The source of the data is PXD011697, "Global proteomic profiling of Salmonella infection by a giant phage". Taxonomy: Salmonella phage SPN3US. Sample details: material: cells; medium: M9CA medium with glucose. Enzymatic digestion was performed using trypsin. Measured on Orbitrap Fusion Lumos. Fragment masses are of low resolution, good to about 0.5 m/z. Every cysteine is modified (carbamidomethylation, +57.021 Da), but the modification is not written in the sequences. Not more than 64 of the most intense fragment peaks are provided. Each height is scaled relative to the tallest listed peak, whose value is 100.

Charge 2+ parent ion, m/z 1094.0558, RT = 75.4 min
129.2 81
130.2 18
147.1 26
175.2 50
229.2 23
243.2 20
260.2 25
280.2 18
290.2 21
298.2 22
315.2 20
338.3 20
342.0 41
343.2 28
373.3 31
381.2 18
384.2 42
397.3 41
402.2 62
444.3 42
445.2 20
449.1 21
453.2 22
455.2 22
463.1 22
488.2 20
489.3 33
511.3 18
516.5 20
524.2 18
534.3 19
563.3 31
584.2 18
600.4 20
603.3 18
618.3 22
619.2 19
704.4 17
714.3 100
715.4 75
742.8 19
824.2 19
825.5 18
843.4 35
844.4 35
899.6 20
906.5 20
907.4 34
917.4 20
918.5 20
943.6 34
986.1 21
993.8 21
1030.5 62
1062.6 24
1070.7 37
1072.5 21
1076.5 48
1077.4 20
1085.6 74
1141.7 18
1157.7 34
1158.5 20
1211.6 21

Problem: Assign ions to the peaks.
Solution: y(1) +K = 147.1 | y(2) +I = 260.2 | y(3) +L = 373.3 | y(4) +D = 488.2 | y(6) +PE = 714.3 | y(7) +E = 843.4 | y(9) +QV = 1070.7 | y(10) +S = 1157.7 | b(4) = 402.2 | b(5) +S = 489.3 | b(6) +E = 618.3 | b(9) +GEL = 917.4 | b(10) +L = 1030.5 | y(1)-H2O = 129.2 | y(2)-NH3 = 243.2 | y(7)-H2O = 825.5 | b(4)-H2O = 384.2 | a(2) = 175.2 | y(5)-NH3 or b(6)-H2O = 600.4

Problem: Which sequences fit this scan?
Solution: SDKASEGELLSQVEPEDLIK
Certainty: secure, 99%
Next best: -

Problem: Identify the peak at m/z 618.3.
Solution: m/z 618.3: b(6), the first 6 residues (SDKASE), charge 1+.

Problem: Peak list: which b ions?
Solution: b4, b5, b6, b9 and b10.